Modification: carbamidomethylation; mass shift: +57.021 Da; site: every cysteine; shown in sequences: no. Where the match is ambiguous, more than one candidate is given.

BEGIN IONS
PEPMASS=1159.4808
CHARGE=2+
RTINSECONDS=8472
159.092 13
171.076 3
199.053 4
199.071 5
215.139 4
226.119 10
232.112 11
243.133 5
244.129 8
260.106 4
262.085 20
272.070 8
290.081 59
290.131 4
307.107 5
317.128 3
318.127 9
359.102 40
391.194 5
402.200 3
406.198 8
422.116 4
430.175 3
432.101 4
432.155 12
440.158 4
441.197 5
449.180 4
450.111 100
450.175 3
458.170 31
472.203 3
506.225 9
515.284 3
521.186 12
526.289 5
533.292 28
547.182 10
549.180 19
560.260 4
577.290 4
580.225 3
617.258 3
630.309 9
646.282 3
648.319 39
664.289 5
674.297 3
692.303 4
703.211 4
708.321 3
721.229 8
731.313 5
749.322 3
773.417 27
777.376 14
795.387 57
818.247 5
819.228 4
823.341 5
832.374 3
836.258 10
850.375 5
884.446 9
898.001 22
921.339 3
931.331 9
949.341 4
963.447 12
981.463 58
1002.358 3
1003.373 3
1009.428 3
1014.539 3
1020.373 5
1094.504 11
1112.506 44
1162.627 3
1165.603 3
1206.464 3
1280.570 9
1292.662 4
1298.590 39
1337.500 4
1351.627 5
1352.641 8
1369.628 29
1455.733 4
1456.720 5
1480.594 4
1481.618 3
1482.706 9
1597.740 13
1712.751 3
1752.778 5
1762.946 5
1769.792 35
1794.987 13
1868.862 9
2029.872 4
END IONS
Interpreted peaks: 533.29 = y(5), 648.32 = y(6), 795.39 = y(7), 981.46 = y(8), 1112.51 = y(9), 1298.59 = y(10), 1369.63 = y(11), 1482.71 = y(12), 1597.74 = y(13), 1712.75 = y(14), 1769.79 = y(15), 1868.86 = y(16), 290.08 = b(2), 450.11 = b(3), 549.18 = b(4), 721.23 = b(6), 836.26 = b(7), 949.34 = b(8), 1020.37 = b(9), 1206.46 = b(10), 1337.50 = b(11), 215.14 = y(2)-H2O, 515.28 = y(5)-H2O, 630.31 = y(6)-H2O, 777.38 = y(7)-H2O, 963.45 = y(8)-H2O, 1094.50 = y(9)-H2O, 1280.57 = y(10)-H2O, 1351.63 = y(11)-H2O, 1752.78 = y(15)-NH3, 272.07 = b(2)-H2O, 432.10 = b(3)-H2O, 703.21 = b(6)-H2O, 818.25 = b(7)-H2O, 931.33 = b(8)-H2O, 1002.36 = b(9)-H2O, 262.09 = a(2), 422.12 = a(3), 521.19 = a(4), 232.11 = int(CV-CO), 244.13 = int(DK), 260.11 = int(CV), 290.13 = int(WM-CO), 317.13 = int(CVG), 318.13 = int(WM), 402.20 = int(KDGT), 432.16 = int(CVGD), 449.18 = int(WFD), 506.23 = int(FDKD), 580.23 = int(MWFD), 159.09 = imm. W
ID: CECVGDDIAWMWFDKDGTL
Estimated confidence: 0.99
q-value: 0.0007; Protein's organism: Nematostella vectensis; Observed mass: 2316.947 Da; Peptide ends: one end was not made by the enzyme; Order taken from the database: C1-E2, K15-L19

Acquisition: The analysed material came from Nematostella vectensis. Digestion was done with trypsin. The instrument in this experiment was Q Exactive; ions were fragmented by HCD.